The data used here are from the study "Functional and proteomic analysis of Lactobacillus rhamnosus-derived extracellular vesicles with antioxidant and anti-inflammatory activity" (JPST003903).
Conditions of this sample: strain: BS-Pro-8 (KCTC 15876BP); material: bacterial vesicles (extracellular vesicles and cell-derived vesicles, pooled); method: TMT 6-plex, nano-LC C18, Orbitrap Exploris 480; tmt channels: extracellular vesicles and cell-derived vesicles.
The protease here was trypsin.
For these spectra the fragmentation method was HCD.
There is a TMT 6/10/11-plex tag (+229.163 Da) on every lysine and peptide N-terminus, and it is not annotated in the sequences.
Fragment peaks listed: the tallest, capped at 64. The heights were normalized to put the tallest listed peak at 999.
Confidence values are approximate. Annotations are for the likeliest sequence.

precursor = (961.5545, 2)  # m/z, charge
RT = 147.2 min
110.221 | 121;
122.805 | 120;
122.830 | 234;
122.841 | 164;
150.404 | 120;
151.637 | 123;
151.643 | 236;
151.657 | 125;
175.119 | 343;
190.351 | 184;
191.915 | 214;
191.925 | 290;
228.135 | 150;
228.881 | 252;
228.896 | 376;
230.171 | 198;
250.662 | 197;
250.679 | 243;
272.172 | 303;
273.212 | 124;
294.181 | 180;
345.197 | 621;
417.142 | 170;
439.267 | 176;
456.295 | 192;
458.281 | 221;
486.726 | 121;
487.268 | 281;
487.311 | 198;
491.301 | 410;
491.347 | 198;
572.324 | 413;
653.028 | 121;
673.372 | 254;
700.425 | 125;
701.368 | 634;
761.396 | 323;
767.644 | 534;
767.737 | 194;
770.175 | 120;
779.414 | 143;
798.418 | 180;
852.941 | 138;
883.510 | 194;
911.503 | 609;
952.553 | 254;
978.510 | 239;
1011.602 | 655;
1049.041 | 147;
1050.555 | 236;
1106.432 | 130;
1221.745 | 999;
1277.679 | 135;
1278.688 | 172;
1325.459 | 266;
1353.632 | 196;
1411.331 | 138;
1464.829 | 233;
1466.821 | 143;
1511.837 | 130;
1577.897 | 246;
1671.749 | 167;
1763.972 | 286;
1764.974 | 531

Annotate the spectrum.
175.119 y1
456.295 y4
700.425 y6
1011.602 y9
1221.745 y11
1464.829 y13
1577.897 y14
345.197 b1
458.281 b2
572.324 b3
701.368 b4
798.418 b5
911.503 b6
1466.821 b11
439.267 y4-17
673.372 a4
883.510 a6
952.553 p-18^2
230.171 tag ion

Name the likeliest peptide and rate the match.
{"DLNEPIPLTIMPALR": 0.99}

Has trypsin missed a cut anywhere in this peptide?
The peptide contains none.

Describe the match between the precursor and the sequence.
m/z (calc) = 961.5528; error = +1.8 ppm.

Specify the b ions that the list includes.
b1, b2, b3, b4, b5, b6 and b11.